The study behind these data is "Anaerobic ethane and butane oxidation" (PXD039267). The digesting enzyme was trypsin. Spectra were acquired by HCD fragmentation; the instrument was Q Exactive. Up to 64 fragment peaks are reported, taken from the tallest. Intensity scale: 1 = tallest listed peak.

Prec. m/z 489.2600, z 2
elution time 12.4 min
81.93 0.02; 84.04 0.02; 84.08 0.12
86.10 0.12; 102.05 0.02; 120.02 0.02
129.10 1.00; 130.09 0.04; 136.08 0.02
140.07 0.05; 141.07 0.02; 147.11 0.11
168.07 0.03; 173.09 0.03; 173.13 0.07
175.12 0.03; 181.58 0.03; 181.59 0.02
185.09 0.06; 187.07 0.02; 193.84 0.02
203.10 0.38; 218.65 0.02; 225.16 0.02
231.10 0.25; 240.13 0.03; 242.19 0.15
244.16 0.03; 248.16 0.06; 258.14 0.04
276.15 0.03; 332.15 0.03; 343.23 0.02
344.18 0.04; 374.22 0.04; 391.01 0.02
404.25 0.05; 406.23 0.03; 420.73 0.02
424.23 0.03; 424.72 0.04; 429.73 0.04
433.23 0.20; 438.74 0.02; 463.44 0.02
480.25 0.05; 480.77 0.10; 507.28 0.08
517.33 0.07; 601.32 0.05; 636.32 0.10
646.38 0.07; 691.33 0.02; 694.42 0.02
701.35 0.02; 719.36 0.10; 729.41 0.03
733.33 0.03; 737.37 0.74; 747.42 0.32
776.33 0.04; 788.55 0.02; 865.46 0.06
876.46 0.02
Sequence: TETELKEK
Certainty: almost certain
Elemental formula: C41H72N10O17 | Precursor mass error: -2.3 ppm | Matched intensity: 54% | Backbone bonds with an ion: 7 of 7 | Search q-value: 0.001
Matched peaks:
- 129.10: y1-H2O
- 203.10: a2
- 747.42: y6
- 231.10: b2
- 86.10: immonium L/I
- 84.08: immonium K-NH3
- 147.11: y1
- 517.33: y4
- 646.38: y5
- 404.25: y3
- 480.25: precursor-H2O++
- 429.73: y7-H2O++
- 130.09: y1-NH3
- 374.22: y6++
- 258.14: y2-H2O
- 344.18: int TEL
- 332.15: b3
- 276.15: y2
- 729.41: y6-H2O
- 84.04: immonium E-H2O
- 876.46: y7
- 438.74: y7++
- 102.05: immonium E